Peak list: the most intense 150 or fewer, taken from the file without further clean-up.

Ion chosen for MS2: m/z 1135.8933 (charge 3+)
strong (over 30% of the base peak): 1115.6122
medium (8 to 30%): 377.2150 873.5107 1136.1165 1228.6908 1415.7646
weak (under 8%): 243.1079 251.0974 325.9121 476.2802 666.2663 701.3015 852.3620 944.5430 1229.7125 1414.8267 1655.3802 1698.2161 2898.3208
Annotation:
y3 +TTR	377.2150
y4 +V	476.2802
y8	873.5107
y9 +A	944.5430
y11 +GN	1115.6122
y12 +I	1228.6908
b6	701.3015
b8-NH3	852.3620
int(QN)	243.1079
Sequences that fit:
  SWQNNAPAPQYVFNDSTAWIGNAANLVVTTR, 60%
Measured neutral mass: 3404.658 Da

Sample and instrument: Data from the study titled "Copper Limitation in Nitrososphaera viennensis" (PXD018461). Species: Nitrososphaera viennensis EN76. Experimental condition: strain: EN76; material: cells; treatment: copper limitation (TETA chelator); time: 13 days; extract: TRIzol protein extract. Enzyme used for proteolysis: trypsin. The mass spectrometer was Q Exactive Plus. Note that fragments of known charge are reported as if singly charged.